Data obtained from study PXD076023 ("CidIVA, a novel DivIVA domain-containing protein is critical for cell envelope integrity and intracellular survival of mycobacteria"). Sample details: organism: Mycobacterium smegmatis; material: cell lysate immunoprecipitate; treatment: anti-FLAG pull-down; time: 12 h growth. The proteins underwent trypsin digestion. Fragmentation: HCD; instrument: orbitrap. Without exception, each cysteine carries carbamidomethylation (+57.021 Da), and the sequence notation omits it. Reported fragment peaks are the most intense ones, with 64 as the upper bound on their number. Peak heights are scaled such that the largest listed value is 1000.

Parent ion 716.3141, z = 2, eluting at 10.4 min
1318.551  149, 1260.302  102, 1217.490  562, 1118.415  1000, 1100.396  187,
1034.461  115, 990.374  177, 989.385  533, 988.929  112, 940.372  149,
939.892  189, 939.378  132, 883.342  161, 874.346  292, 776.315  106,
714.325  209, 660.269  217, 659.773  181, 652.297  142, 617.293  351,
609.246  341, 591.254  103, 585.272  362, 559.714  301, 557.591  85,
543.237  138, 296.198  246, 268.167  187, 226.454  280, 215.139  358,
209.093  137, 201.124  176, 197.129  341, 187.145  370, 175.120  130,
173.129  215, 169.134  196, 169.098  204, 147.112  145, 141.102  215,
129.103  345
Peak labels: 173.129 is TV-CO internal; 175.120 is y1; 187.145 is a2; 197.129 is b2-H2O; 201.124 is TV internal; 215.139 is b2; 296.198 is b3-H2O; 559.714 is y9^2; 585.272 is y5; 609.246 is y10^2; 659.773 is y11^2; 660.269 is y11^2 isotope; 714.325 is y6; 874.346 is y7; 989.385 is y8; 1100.396 is y9-H2O; 1118.415 is y9; 1217.490 is y10; 1318.551 is y11
Proposed peptide: ITVEDCEGTHDR
Match probability: 99%
Modifications: only the fixed ones; Chemical formula: C56H90N18O24S; Theoretical neutral mass: 1430.6096 Da; Mass error: +2.8 ppm; Share of listed intensity explained: 62%; Measured neutral mass: 1430.614 Da; Order not fixed by the main ion series: G8-D11